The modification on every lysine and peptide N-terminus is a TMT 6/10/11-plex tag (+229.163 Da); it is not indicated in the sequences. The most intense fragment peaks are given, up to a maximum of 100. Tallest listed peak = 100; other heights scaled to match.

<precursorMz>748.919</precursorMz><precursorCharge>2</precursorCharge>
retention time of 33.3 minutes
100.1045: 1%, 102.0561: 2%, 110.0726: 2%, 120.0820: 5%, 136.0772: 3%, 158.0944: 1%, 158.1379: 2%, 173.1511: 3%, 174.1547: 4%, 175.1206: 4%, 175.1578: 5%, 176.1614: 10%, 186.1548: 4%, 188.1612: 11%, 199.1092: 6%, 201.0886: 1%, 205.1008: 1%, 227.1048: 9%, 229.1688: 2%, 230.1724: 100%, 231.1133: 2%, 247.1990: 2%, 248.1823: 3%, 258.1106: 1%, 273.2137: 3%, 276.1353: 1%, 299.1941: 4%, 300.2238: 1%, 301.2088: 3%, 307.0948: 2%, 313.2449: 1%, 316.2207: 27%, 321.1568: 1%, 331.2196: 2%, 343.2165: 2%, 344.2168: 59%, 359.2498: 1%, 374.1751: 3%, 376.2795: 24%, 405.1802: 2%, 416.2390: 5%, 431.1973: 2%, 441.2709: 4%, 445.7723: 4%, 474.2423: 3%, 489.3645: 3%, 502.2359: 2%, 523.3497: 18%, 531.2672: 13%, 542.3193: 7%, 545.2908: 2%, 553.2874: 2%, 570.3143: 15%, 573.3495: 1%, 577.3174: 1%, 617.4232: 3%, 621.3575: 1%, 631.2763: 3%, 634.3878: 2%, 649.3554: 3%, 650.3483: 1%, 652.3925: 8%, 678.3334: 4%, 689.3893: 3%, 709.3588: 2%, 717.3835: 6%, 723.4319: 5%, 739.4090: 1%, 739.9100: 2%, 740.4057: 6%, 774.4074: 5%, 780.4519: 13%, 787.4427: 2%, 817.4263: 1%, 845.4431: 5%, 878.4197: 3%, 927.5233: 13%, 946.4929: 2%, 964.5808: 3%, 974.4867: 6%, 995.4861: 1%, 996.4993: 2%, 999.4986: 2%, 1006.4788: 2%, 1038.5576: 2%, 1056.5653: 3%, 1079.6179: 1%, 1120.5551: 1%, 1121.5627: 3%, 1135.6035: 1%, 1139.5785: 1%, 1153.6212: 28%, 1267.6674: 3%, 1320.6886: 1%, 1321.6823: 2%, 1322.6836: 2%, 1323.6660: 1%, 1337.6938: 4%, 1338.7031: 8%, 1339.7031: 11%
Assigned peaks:
376.2795 → y1
523.3497 → y2
652.3925 → y3
723.4319 → y4
780.4519 → y5
927.5233 → y6
1056.5653 → y7
1153.6212 → y8
577.3174 → y8^2+
344.2168 → b1
441.2709 → b2
570.3143 → b3
717.3835 → b4
774.4074 → b5
845.4431 → b6
974.4867 → b7
1121.5627 → b8
359.2498 → y1-NH3
634.3878 → y3-H2O
1038.5576 → y7-H2O
1135.6035 → y8-H2O
553.2874 → b3-NH3
316.2207 → a1
542.3193 → a3
689.3893 → a4
946.4929 → a7
739.9100 → p-H2O^2+
740.4057 → p-NH3^2+
199.1092 → int PE-CO
201.0886 → int AE
205.1008 → int FG
227.1048 → int PE
258.1106 → int GAE
276.1353 → int FGA
374.1751 → int PEF
405.1802 → int EFGA
431.1973 → int PEFG
502.2359 → int PEFGA
631.2763 → int PEFGAE
102.0561 → imm. E
120.0820 → imm. F
230.1724 → whole tag
Proposed peptide: NPEFGAEFK (confident, 99%)
Modifications: only the fixed ones | Calculated monoisotopic mass: 1495.8077 Da | Intensity explained: 70% | Cleavages seen: 8 of 8 | Observed mass: 1495.823 Da
Apparently also in the isolation window: ADDFAEQLK (2+, m/z 747.92): b2 416.2390, y2 489.3645, b3 531.2672, y3 617.4232, b4 678.3334, b6 878.4197, y6 964.5808, b7 1006.4788

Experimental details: Proteolysis: trypsin. Precursor fragmentation: HCD.